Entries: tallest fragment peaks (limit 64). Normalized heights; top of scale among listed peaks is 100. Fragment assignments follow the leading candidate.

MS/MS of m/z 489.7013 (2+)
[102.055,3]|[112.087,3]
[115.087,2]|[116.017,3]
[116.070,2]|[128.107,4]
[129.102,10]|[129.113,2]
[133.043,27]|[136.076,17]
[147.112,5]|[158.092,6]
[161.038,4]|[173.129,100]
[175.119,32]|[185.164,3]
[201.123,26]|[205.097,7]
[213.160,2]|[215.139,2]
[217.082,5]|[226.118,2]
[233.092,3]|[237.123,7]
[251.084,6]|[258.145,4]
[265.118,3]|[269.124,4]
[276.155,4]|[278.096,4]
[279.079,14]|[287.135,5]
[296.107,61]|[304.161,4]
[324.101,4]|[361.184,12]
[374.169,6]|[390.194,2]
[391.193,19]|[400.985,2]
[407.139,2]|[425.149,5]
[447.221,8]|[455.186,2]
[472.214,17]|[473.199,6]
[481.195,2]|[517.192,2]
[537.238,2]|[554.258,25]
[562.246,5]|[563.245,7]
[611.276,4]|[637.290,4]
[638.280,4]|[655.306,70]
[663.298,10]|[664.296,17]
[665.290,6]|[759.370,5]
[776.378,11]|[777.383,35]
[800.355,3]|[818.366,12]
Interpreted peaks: y1 at 175.119; y2 at 304.161; y3 at 391.193; y4 at 554.258; y5 at 655.306; y6 at 818.366; b2 at 324.101; b3 at 425.149; y1-NH3 at 158.092; y2-NH3 at 287.135; y3-NH3 at 374.169; y5-H2O at 637.290; y5-NH3 at 638.280; y6-H2O at 800.355; b3-H2O at 407.139; a1 at 133.043; a2 at 296.107; SE internal at 217.082; YT-CO internal at 237.123; YT internal at 265.118; TYSE internal at 481.195; immonium E at 102.055; immonium R-NH3 at 112.087; immonium R at 129.113; immonium Y at 136.076
Leading candidate: C[+57.0215]YTYSER
Chance of being right: 99%
Modified residues: carbamidomethylation on C1
Chemical formula: C41H59N11O15S
Explained intensity: 48%
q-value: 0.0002
Neutral mass: 977.388 Da

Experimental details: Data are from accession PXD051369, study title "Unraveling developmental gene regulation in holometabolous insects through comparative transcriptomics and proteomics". Organism(s): Bombyx mori. Experimental condition: material: whole animal; time: egg, freshly laid (white); stage: egg. The peptides come from proteins digested with trypsin. Tandem mass spectra were obtained on Orbitrap Exploris 480 by means of HCD fragmentation.